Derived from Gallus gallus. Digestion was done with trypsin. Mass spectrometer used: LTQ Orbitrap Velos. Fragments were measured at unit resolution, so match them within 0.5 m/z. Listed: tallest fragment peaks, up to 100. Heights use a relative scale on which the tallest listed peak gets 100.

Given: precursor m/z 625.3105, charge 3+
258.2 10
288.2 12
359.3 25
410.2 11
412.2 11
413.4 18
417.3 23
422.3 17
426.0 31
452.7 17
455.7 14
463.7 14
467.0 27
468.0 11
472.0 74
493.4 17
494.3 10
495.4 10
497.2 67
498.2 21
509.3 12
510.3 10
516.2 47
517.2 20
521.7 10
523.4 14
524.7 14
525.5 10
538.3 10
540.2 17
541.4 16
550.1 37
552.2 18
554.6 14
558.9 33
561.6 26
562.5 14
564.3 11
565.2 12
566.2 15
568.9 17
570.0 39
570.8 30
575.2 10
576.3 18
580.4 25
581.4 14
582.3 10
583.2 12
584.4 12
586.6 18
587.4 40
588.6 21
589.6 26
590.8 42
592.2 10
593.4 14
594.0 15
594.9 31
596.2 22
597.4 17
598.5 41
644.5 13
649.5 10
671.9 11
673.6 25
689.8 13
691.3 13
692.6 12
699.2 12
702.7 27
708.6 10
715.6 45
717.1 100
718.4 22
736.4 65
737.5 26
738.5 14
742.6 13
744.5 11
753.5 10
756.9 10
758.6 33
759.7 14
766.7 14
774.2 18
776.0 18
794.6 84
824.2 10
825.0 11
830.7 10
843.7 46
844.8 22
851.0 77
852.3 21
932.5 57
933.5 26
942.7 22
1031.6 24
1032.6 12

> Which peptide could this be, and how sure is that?
1. M[Oxidation]EC[Carbamidomethyl]GLEPVVQQDIAIR [99%]

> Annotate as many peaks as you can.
[(359.3, "y3"), (467.0, "b8²⁺"), (472.0, "y8²⁺"), (516.2, "b9²⁺"), (570.0, "y10²⁺"), (580.4, "b10²⁺"), (587.4, "y5"), (644.5, "b11²⁺"), (691.3, "y12²⁺"), (715.6, "y6"), (736.4, "b6"), (737.5, "b6 M+1"), (758.6, "b13²⁺"), (843.7, "y7"), (844.8, "y7 M+1"), (932.5, "b8"), (933.5, "b8 M+1"), (942.7, "y8"), (1031.6, "b9"), (1032.6, "b9 M+1")]

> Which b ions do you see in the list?
b6, b8, b9, b10, b11 and b13.